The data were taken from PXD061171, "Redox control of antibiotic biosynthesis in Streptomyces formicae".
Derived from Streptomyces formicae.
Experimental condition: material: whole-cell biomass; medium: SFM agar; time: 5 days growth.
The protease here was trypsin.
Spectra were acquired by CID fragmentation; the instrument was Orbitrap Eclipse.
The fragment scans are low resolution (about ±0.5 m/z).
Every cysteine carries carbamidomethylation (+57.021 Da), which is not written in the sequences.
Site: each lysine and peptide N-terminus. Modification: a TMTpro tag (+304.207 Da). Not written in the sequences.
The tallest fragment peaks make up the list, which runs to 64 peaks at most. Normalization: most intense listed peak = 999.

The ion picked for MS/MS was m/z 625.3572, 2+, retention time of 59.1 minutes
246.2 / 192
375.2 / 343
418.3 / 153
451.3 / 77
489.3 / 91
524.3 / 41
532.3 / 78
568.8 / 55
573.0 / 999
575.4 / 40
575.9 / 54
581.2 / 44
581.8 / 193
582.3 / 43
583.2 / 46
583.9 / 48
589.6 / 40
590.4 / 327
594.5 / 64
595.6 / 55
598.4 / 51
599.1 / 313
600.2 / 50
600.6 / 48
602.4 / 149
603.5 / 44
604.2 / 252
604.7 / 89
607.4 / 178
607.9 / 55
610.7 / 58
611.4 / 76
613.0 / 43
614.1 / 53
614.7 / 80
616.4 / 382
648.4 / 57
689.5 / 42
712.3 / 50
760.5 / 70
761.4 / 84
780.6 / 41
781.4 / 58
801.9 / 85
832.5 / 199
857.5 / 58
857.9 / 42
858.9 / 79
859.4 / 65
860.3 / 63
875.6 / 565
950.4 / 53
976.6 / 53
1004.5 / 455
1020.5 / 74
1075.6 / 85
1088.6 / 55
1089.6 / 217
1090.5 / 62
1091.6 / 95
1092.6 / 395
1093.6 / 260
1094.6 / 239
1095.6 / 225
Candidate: LALSADEAR - 99%
PTMs: only the fixed ones | Calculated mass: 1248.6999 Da | Intensity explained: 35% | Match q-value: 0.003 | Protein's organism: Streptomyces formicae | Observed mass: 1248.700 Da | Order taken from the database: none
Peak annotations: y2 at 246.2; y3 at 375.2; b1 at 418.3; b2 at 489.3; b3 at 602.4; b3 M+1 at 603.5; prec-H2O²⁺ at 616.4; y6 at 648.4; b4 at 689.5; b5 at 760.5; y7 at 761.4; y8 at 832.5; b6-H2O at 857.5; b6 at 875.6; a7 at 976.6; b7 at 1004.5; b8 at 1075.6